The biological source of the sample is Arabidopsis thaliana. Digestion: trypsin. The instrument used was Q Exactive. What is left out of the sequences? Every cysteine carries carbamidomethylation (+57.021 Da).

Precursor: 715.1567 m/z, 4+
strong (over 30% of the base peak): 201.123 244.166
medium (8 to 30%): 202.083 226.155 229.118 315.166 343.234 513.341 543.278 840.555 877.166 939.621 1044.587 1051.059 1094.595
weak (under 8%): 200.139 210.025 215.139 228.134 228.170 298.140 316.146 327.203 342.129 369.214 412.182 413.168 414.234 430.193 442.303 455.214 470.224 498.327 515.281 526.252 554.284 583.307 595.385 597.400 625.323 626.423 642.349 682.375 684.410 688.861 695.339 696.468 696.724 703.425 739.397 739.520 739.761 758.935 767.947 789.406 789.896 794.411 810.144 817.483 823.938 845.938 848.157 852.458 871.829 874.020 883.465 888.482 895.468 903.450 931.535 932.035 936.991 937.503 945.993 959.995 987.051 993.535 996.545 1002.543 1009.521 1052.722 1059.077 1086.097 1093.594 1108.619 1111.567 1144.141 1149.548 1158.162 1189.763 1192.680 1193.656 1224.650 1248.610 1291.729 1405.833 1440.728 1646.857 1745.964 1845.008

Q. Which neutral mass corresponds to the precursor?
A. 2856.598 Da, found by subtracting 1.00728 from the m/z and multiplying the difference by 4.

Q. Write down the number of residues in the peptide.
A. The peptide has 26 residues.

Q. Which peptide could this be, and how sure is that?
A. DLSNLVKPEDIVESEHLVTLLAVVPK - 99%

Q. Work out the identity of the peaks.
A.
ion	m/z
y2	244.166
y3	343.234
y4	442.303
y5	513.341
y6	626.423
y7	739.520
y8	840.555
y9	939.621
y10	1052.722
y11	1189.763
y11++	595.385
y13	1405.833
y13++	703.425
y14++	767.947
y15++	817.483
y16++	874.020
y17++	931.535
y19++	1044.587
y19+++	696.724
y20++	1108.619
y21++	1158.162
y22+++	810.144
y23+++	848.157
y24+++	877.166
b2	229.118
b3	316.146
b4	430.193
b5	543.278
b6	642.349
b9	996.545
b10	1111.567
b11	1224.650
b16++	903.450
b17++	959.995
b18++	1009.521
y2-H2O	226.155
y14-H2O++	758.935
y17-NH3	1845.008
y18-H2O++	987.051
b3-H2O	298.140
b4-H2O	412.182
b4-NH3	413.168
b5-NH3	526.252
b6-NH3	625.323
b19-H2O++	1051.059
a2	201.123
a5	515.281
int NL-CO	200.139
int SN	202.083
int TL	215.139
int NL	228.134
int VK	228.170
int LSN	315.166
int NLV	327.203
int PED	342.129
int SNLV	414.234
int PEDI	455.214
int KPED	470.224
int PEDIV	554.284
y17++ iso1	932.035

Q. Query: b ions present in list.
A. b2, b3, b4, b5, b6, b9, b10, b11, b16, b17 and b18.